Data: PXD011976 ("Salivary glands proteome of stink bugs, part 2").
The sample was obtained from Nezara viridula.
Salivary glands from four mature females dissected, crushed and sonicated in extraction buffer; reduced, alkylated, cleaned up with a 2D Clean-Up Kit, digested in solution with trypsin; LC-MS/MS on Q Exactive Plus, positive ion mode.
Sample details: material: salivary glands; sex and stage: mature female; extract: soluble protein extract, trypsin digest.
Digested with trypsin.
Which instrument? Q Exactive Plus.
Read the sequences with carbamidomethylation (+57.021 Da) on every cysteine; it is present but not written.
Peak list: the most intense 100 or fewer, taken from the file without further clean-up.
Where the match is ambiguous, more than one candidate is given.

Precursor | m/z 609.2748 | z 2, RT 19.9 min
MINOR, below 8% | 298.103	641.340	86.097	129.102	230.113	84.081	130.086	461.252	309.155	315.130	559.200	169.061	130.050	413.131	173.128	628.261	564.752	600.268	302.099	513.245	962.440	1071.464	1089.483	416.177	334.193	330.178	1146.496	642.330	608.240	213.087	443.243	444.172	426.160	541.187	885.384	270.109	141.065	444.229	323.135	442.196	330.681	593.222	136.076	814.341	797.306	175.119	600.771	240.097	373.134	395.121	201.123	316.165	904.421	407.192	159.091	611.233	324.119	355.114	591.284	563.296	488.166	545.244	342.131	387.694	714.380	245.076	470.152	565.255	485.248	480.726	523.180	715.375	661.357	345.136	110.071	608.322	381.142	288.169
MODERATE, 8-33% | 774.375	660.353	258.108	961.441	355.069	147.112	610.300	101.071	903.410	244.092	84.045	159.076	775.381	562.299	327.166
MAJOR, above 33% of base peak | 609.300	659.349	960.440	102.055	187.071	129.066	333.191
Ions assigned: 147.112: y1 +K, 333.191: y2 +W, 461.252: y3 +Q, 562.299: y4 +T, 659.349: y5 +P, 330.178: y5++, 774.375: y6 +D, 387.694: y6++, 903.410: y7 +E, 960.440: y8 +G, 480.726: y8++, 1089.483: y9 +E, 545.244: y9++, 1146.496: y10 +G, 129.066: b2 +AG, 258.108: b3 +E, 315.130: b4 +G, 444.172: b5 +E, 559.200: b6 +D, 129.102: y1-H2O, 130.086: y1-NH3, 316.165: y2-NH3, 444.229: y3-NH3, 641.340: y5-H2O, 642.330: y5-NH3, 1071.464: y9-H2O, 564.752: y10-H2O++, 240.097: b3-H2O, 426.160: b5-H2O, 541.187: b6-H2O, 101.071: a2, 230.113: a3, 416.177: a5, 600.268: prec-H2O++, 159.076: int. GE-CO, 169.061: int. GE-H2O, 187.071: int. GE, 213.087: int. DP, 244.092: int. GEG, 245.076: int. ED, 302.099: int. GED, 309.155: int. PTQ-H2O, 324.119: int. EDP-H2O, 327.166: int. PTQ, 342.131: int. EDP, 373.134: int. GEGE, 513.245: int. PTQW, 84.045: immonium E-H2O, 84.081: immonium K-NH3, 102.055: immonium E, 159.091: immonium W, 330.681: y5++ iso1, 334.193: y2 iso1, 565.255: y10-H2O++ iso1, 600.771: prec-H2O++ iso1, 660.353: y5 iso1, 661.357: y5 iso2, 775.381: y6 iso1, 904.421: y7 iso1, 961.441: y8 iso1, 962.440: y8 iso2
Possible sequences:
#1 AGEGEDPTQWK: 0.99
Calculated monoisotopic mass: 1216.5360 Da
Precursor error: -0.8 ppm
Explained intensity: 75%
Bond coverage: 10 of 10
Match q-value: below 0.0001
Protein match: Hyaluronan/mRNA-binding protein domain-containing protein (NEZAVI_LOCUS3838, A0A9P0E978)
Taxon: Nezara viridula
Order not shown by the fragments: none